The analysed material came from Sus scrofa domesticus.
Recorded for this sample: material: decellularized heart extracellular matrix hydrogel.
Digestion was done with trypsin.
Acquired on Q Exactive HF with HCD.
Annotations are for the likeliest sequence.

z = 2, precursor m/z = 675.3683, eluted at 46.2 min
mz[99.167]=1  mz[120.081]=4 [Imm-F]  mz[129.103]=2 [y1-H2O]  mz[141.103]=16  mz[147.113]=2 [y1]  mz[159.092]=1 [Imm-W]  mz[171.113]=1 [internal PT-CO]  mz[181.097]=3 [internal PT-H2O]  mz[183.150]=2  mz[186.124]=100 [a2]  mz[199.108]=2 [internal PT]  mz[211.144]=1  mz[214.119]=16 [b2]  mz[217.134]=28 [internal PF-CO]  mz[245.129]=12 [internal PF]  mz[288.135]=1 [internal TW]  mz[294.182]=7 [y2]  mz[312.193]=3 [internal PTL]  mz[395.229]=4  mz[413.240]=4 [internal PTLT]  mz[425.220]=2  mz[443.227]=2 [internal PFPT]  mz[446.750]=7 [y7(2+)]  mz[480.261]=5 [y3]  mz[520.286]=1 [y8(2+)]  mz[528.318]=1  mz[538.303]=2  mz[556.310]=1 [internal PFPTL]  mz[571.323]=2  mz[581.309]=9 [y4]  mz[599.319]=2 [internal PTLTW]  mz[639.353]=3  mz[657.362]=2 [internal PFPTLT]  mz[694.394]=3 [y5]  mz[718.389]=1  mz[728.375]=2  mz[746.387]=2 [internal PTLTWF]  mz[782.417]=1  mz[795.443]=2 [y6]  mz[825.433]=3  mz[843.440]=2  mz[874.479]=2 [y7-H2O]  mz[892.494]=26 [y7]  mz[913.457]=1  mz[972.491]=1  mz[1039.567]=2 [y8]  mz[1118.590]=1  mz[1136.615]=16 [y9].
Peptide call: [Carbamidomethyl]-GVPFPTLTWFK - moderate